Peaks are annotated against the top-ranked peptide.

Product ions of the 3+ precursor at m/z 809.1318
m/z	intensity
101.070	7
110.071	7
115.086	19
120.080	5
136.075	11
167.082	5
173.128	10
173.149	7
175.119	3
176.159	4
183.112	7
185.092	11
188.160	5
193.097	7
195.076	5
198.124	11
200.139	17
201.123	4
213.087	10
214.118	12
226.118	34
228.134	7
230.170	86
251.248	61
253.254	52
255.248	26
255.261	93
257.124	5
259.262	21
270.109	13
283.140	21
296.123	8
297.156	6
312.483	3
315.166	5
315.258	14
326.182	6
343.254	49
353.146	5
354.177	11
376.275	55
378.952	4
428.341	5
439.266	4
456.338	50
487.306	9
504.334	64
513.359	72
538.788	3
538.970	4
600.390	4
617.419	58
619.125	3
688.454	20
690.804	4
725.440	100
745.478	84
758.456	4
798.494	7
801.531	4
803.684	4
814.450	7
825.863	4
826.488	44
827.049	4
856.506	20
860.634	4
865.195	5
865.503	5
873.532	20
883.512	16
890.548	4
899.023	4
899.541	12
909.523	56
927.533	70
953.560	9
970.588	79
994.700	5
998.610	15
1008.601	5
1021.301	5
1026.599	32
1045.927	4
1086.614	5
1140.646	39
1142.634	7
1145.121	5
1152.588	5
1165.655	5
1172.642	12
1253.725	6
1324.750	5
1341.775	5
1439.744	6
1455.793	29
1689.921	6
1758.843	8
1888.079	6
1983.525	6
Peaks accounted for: 376.275 = y1 +K[+229.1629], 504.334 = y2 +Q, 617.419 = y3 +L, 688.454 = y4 +A, 745.478 = y5 +G, 873.532 = y6 +Q, 970.588 = y7 +P, 1172.642 = y9 +SD, 343.254 = b1 +[+229.1629]-L, 456.338 = b2 +L, 513.359 = b3 +G, 725.440 = b5 +PD, 826.488 = b6 +T, 927.533 = b7 +T, 1026.599 = b8 +V, 1140.646 = b9 +N, 1253.725 = b10 +L, 1455.793 = b12 +SD, 487.306 = y2-17, 600.390 = y3-17, 856.506 = y6-17, 953.560 = y7-17, 909.523 = b7-18, 1008.601 = b8-18, 315.258 = a1, 428.341 = a2, 798.494 = a6, 899.541 = a7, 998.610 = a8, 173.128 = internal-TV-28, 183.112 = internal-TV-18, 185.092 = internal-PD-28, 198.124 = internal-PQ-28, 200.139 = internal-NL-28, 201.123 = internal-TV, 213.087 = internal-PD, 214.118 = internal-VN, 226.118 = internal-PQ, 228.134 = internal-NL, 257.124 = internal-QGA, 270.109 = internal-GPD, 283.140 = internal-PQG, 297.156 = internal-TVN-18, 315.166 = internal-TVN, 354.177 = internal-PQGA, 101.070 = immonium Q, 230.170 = tag ion
Likeliest peptide: [+229.1629]-LLGPDTTVNLSDPQGALQK[+229.1629] 99%
Mods: a TMT 6/10/11-plex tag on the N-terminus and a TMT 6/10/11-plex tag on K19 | Theoretical neutral mass: 2424.3630 Da | Taxon: Mytilus galloprovincialis | Measured neutral mass: 2424.374 Da | Order taken from the database: P4-D5, S11-D12

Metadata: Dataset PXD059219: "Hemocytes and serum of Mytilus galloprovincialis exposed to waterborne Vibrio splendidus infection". The sample was obtained from Mytilus galloprovincialis. The sample: run type: fraction series; material: hemocytes; tmt mix: 5 control and 5 Vibrio splendidus infected pools; fraction: high pH fraction 6. Digestion of the proteins employed trypsin. For these measurements the instrument was LTQ Orbitrap Elite.